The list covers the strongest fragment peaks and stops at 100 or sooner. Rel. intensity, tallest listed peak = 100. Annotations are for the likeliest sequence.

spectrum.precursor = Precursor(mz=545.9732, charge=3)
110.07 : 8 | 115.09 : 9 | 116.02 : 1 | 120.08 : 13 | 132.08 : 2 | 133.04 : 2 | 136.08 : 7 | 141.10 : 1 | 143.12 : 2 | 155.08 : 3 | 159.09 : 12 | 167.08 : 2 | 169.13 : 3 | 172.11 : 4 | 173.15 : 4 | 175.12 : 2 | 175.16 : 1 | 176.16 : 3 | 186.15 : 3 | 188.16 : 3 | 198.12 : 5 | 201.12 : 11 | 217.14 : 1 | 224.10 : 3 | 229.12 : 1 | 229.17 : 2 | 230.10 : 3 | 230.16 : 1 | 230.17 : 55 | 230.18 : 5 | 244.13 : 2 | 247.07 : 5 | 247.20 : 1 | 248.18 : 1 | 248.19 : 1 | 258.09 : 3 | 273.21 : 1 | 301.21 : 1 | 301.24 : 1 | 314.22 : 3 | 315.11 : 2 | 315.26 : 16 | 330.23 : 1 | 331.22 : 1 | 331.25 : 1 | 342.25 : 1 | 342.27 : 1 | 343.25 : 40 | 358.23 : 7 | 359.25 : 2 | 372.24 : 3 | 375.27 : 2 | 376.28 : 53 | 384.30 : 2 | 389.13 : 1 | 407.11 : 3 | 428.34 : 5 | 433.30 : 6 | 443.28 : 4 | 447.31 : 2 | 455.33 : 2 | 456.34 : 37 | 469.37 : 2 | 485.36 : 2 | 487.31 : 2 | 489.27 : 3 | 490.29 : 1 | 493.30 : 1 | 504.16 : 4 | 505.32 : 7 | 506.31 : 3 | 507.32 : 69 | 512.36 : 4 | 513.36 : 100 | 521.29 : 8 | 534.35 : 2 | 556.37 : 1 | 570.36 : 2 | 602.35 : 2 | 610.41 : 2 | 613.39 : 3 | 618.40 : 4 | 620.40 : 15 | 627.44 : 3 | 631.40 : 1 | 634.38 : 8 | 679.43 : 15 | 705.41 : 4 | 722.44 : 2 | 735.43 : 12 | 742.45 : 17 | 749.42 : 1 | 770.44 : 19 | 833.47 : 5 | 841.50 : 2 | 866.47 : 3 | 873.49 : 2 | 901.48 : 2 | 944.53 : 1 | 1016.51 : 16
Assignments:
133.04	immonium C(cam)
155.08	int GP
201.12	int DI-28
229.12	int DI
230.10	int PC(+57.02)-28
230.17	intact tag
247.07	int MD
258.09	int PC(+57.02)
315.11	int GPC(+57.02)
315.26	a1
343.25	b1
359.25	y1-17
376.28	y1
389.13	int PC(+57.02)M
407.11	int C(+57.02)MD
428.34	a2
456.34	b2
485.36	a3
490.29	y2-17
504.16	int PC(+57.02)MD
507.32	y2
513.36	b3
610.41	b4
620.40	y3
735.43	y4
742.45	a5
770.44	b5
866.47	y5
873.49	a6
901.48	b6
1016.51	b7
Candidates:
#1 (+229.16)-LLGPC(+57.02)MDIMK(+229.16) | 99%
Mods: a TMT 6/10/11-plex tag on the N-terminus, carbamidomethylation on C5 and a TMT 6/10/11-plex tag on K10; Molecular formula: C66[13C]8H128N14[15N]2O18S3; Calculated monoisotopic mass: 1634.8964 Da; Precursor mass error: +0.9 ppm; Bonds covered: 9 of 9; From protein: cAMP-dependent protein kinase type II-alpha regulatory subunit (PRKAR2A, P13861); Protein's organism: Homo sapiens; Observed mass: 1634.898 Da
Further peaks fit a co-eluting peptide: (+229.16)-QYLAQWLEK(+229.16), charge 3, m/z 546.32; its peaks: y2 505.32, b2 521.29, y3 618.40, b3 634.38, b4 705.41, b5 833.47

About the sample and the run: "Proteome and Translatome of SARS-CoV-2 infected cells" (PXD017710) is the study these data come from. Organism of origin: Homo sapiens. Experimental condition: run type: fraction series; material: cells; fraction: 7. Digest: trypsin. Setup: Q Exactive HF, HCD.